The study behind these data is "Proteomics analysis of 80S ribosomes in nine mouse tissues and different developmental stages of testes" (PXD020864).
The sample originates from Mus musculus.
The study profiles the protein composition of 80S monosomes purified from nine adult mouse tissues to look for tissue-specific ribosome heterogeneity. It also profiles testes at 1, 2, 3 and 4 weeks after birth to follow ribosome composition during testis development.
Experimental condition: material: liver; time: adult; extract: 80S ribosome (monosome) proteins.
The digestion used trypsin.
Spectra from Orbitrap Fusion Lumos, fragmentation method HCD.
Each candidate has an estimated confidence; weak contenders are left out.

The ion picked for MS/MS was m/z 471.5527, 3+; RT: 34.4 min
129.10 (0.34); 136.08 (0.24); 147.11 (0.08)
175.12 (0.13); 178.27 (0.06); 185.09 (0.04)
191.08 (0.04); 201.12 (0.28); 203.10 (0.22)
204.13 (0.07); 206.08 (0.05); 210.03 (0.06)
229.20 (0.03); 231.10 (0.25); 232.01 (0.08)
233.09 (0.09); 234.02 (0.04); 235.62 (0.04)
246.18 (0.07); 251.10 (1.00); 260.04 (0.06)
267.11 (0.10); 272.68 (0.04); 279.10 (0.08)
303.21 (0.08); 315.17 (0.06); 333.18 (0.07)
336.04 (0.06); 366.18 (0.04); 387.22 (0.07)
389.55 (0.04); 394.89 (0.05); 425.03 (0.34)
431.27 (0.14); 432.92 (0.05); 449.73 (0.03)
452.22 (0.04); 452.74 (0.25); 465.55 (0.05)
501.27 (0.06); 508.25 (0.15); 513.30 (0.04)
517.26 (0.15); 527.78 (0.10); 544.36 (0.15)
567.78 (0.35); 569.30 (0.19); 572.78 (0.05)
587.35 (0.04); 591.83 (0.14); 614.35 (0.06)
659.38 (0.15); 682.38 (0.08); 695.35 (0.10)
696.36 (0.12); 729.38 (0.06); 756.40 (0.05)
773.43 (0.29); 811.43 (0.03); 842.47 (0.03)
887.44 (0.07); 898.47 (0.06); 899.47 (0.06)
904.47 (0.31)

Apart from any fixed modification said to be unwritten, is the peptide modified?
Modifications to report: none.

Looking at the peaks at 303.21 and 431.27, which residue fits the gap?
The spacing comes out at 128.06. That corresponds to glutamine (Q), residue mass 128.06.

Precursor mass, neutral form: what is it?
Using (m/z − 1.00728) × 3, the mass is 1411.636 Da.

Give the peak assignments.
imm. Y 136.08
y1 175.12
int TE-CO 203.10
int TE 231.10
a2 251.10
y4^2 272.68
b2 279.10
y2 303.21
y6^2 387.22
y3 431.27
y7^2 452.74
prec-H2O^3 465.55
y8-H2O^2 508.25
y8^2 517.26
y4 544.36
y9^2 567.78
y5 659.38
y6-NH3 756.40
y6 773.43
y7-NH3 887.44
y7 904.47

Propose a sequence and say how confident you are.
DYTEMNDLQKR [0.99]
Further peaks fit a co-eluting peptide: DIKGVSEIVHEGK, 3+, precursor 470.92. Ions: y1 147.11, y2 204.13, y3 333.18, b5 513.30, y5 569.30, y6 682.38, b7 729.38, y7 811.43, b8 842.47, y8 898.47